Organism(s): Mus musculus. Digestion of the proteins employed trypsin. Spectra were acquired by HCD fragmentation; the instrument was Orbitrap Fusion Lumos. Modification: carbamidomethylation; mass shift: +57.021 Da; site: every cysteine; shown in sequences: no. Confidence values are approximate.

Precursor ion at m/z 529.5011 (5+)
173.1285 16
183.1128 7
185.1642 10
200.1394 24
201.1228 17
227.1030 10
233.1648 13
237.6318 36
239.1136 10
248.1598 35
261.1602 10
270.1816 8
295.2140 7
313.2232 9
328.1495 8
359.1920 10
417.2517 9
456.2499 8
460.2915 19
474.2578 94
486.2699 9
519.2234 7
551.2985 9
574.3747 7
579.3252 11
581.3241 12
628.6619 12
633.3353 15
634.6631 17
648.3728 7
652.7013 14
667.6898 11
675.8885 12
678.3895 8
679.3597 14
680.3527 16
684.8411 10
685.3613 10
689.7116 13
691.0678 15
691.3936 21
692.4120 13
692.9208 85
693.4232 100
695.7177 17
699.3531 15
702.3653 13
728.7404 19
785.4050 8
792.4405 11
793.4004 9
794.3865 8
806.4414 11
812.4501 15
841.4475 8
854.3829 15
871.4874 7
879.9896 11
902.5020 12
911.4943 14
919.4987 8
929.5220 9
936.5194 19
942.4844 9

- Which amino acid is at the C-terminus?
  Lysine, K.

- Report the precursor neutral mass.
  The calculation (m/z − 1.00728) × 5 returns 2642.469 Da.

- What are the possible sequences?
  AKLFVETLHITKTMKSIEVPETK
P(correct): 0.99

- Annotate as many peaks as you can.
    183.1128 b2-NH3
  200.1394 b2
  237.6318 y4++
  248.1598 y2
  295.2140 b3-H2O
  313.2232 b3
  328.1495 PET internal
  359.1920 y3-H2O
  456.2499 y4-H2O
  460.2915 b4
  474.2578 y4
  581.3241 y10++
  652.7013 y17+++
  691.0678 b18+++
  695.7177 y18+++
  702.3653 y6
  728.7404 y19+++
  871.4874 y15++
  919.4987 y16-NH3++

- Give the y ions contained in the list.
  y2, y4, y6, y10, y15, y17, y18 and y19.

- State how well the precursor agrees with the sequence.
  By calculation the m/z is 529.5016, which means an error of -1.0 ppm.

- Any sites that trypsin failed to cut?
  3, after K2, K12 and K15.